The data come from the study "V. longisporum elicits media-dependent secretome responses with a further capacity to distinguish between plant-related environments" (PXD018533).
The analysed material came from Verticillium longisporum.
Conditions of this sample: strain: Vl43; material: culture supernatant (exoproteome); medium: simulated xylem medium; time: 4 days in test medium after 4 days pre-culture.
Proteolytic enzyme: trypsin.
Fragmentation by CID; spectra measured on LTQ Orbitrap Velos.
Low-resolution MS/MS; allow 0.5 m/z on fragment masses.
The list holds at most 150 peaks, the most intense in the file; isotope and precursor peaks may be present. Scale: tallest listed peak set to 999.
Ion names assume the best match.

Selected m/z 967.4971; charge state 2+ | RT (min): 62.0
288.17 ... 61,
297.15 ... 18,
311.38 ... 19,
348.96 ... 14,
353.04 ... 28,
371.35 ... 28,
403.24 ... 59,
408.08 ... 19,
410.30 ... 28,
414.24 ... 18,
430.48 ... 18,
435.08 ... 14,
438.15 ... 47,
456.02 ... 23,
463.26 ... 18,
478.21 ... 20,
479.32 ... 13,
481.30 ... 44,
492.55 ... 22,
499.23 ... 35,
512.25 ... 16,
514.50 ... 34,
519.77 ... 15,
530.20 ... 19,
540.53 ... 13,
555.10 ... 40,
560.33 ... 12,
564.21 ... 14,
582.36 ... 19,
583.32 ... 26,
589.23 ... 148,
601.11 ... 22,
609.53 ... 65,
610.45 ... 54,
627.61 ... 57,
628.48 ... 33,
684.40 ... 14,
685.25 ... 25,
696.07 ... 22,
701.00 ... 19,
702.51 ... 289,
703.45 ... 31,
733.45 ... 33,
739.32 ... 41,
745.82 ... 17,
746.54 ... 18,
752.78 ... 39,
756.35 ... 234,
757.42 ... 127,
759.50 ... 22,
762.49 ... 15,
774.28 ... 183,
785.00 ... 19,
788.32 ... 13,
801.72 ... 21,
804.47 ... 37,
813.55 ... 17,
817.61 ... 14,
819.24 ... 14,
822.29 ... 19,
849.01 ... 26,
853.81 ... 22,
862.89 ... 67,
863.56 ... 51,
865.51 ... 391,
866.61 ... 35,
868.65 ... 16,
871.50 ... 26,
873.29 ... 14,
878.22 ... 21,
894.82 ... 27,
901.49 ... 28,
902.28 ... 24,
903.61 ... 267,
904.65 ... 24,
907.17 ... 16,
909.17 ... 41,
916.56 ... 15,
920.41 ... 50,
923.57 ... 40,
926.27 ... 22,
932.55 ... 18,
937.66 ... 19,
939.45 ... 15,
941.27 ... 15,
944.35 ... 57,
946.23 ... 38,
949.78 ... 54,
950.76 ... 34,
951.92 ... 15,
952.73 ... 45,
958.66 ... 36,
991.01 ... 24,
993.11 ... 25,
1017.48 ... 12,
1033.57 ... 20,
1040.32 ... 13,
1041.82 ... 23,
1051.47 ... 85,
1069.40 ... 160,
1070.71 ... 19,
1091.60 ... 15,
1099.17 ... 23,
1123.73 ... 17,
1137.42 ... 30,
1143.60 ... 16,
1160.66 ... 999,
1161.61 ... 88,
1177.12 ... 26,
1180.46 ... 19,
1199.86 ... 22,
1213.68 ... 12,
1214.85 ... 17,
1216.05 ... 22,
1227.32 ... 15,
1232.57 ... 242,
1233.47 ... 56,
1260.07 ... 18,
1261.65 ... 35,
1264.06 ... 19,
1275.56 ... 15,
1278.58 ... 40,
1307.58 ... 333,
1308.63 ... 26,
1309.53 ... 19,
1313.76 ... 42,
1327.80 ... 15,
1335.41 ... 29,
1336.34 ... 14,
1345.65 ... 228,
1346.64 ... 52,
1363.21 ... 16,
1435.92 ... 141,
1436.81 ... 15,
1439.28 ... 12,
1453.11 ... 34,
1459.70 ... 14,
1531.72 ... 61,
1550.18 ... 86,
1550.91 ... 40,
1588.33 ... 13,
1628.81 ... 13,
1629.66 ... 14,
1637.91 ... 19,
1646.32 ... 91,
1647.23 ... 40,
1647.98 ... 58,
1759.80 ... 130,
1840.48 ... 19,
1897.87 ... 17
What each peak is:
ion	m/z
y(2) +IR	288.17
y(3) +D	403.24
y(4) +W	589.23
y(5) +I	702.51
y(6) +Y	865.51
y(9) +PVV	1160.66
y(10) +F	1307.58
y(11) +Q	1435.92
y(12) +D	1550.91
y(15)++ +PAS	903.61
b(6)	499.23
b(8) +QF	774.28
b(9) +P	871.50
b(11) +VV	1069.40
b(12) +Y	1232.57
b(13) +I	1345.65
b(14) +W	1531.72
b(16) +DI	1759.80
y(5)-NH3	685.25
b(6)-H2O	481.30
b(8)-H2O	756.35
b(11)-H2O	1051.47
y(5) isotope	703.45
b(8)-H2O isotope	757.42
y(6) isotope	866.61
y(9) isotope	1161.61
b(12) isotope	1233.47
y(10) isotope	1308.63
b(13) isotope	1346.64
y(11) isotope	1436.81
Peptide call: AGPASDQFPVVYIWDIR [99%]
Modifications: none | Chemical formula: C91H132N22O25 | Monoisotopic mass: 1932.9734 Da | Mass error: +3.2 ppm | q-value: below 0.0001 | Order taken from the database: A1-G2, P3-S5